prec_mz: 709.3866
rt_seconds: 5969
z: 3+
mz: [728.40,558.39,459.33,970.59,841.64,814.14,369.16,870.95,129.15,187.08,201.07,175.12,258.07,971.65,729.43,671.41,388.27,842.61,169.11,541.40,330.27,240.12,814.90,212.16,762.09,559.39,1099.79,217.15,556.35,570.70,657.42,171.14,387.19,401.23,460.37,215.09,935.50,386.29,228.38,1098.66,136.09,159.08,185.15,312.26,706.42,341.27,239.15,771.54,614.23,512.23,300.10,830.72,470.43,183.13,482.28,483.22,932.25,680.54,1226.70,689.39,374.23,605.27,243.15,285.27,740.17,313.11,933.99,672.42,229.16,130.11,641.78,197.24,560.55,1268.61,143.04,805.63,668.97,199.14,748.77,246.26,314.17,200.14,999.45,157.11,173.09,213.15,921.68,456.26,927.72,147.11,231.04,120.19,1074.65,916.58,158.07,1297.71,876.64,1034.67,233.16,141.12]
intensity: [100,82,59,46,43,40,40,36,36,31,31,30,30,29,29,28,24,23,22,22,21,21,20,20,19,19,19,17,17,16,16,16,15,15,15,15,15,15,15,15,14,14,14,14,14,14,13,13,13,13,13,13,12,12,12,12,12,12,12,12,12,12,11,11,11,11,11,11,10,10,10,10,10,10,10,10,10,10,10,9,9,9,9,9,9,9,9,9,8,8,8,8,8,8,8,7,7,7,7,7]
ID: EGAELSELAQKELGIVAAAAR (almost certain, 99%)
Modifications: none
Molecular formula: C91H156N26O32
Precursor mass error: +0.0 ppm
Intensity explained: 49%
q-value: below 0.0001
Source protein: Phosphoenolpyruvate carboxylase (ppc, A0QWX4)
Species: Mycolicibacterium smegmatis
Residues the ladder does not order: E1-G2, S6-E7, K11-E12
Identified fragments: 728.40 y8; 558.39 y6; 459.33 y5; 970.59 y10 or y19++; 841.64 y9; 814.14 y16++; 369.16 b4-H2O; 870.95 y17++; 187.08 b2; 175.12 y1; 258.07 b3; 729.43 y8 isotope; 671.41 y7; 388.27 y4; 842.61 y9 isotope; 169.11 b2-H2O; 240.12 b3-H2O; 559.39 y6 isotope; 387.19 b4; 460.37 y5 isotope; 935.50 y18++; 1098.66 y11; 159.08 a2 or y3++; 706.42 y14++; 482.28 b5-H2O; 1226.70 y12; 672.42 y7 isotope; 246.26 y2; 157.11 y1-H2O; 1297.71 y13

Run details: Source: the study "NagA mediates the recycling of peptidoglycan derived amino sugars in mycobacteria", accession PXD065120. The biological source of the sample is Mycolicibacterium smegmatis. Cells grown in 7H9 to OD600 0.8, lysed by lysozyme, bead-beating and sonication; proteins run briefly on SDS-PAGE, in-gel trypsin digestion; nanoLC on Orbitrap Fusion, HCD, label-free. Recorded for this sample: material: whole cells; medium: Middlebrook 7H9; time: mid-exponential phase (OD600 0.8); genotype: wild type. Proteolysis was carried out with trypsin. Instrument for these spectra: Orbitrap Fusion. Fragment m/z values are accurate only to about 0.5.